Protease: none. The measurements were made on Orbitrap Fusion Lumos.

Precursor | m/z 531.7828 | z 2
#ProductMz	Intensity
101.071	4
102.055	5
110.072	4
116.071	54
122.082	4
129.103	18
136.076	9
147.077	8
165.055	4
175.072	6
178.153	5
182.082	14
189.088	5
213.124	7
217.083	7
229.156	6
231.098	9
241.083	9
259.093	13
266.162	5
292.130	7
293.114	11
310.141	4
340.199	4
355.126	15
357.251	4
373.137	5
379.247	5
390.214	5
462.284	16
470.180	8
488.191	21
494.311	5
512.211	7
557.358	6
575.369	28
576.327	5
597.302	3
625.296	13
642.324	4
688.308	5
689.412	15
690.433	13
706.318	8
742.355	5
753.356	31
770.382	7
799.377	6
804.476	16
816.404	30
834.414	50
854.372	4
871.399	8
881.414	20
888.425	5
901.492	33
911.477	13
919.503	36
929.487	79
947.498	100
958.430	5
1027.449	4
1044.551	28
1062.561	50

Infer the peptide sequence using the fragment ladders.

At charge 2+, a precursor m/z of 531.7828 gives a neutral mass of 1061.551 Da.

The y series is read from the C-terminus and starts from water plus a proton (19.018):
y1 116.071: +97.053 = P
y2 229.156: +113.085 = L/I
y3 357.251: +128.095 = K
y4 494.311: +137.060 = H
y6 690.433: +196.122 = a mass that would fit P + V
y7 804.476: +114.043 = N
Between the last y ion and the whole peptide (MH+): 258.08 = perhaps E + E

Take a proton (1.007) as the start and read the b series from the N-terminus:
b2 259.093: +258.086 = perhaps E + E
b3 373.137: +114.044 = N
b? 706.318: +333.181 = a gap, left open
b? 834.414: +128.096 = K
b? 947.498: +113.084 = L/I
The last b ion falls 97.05 short of MH+ minus water, which corresponds to P

Putting the steps together: (258.086 Da)N(196.122 Da)HKLP. This is not a full sequence. Read L as L or I.

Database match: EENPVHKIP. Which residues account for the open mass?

- EE: calculated 258.085, observed 258.086
- PV: calculated 196.121, observed 196.122
Calculated mass 1061.551 Da; observed 1061.551 Da.

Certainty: confident
Fragment matches:
y1 116.071
y2 229.156
y3 357.251
y4 494.311
y6 690.433
y7 804.476
b2 259.093
b3 373.137
b6 706.318
b7 834.414
b8 947.498
b2-H2O 241.083
b3-H2O 355.126
b6-H2O 688.308
b7-H2O 816.404
b8-H2O 929.487
a1 102.055
a2 231.098
a8 919.503
prec 1062.561
internal HK 266.162
internal HKI 379.247
internal PVHK 462.284
internal PVHKI 575.369
imm. H 110.072
Likely interfering peptide: SSEAHLQQY (2+), giving b2 175.072, y1 182.082, y2 310.141, b5 512.211, b6 625.296, b7 753.356, b8 881.414, y7 888.425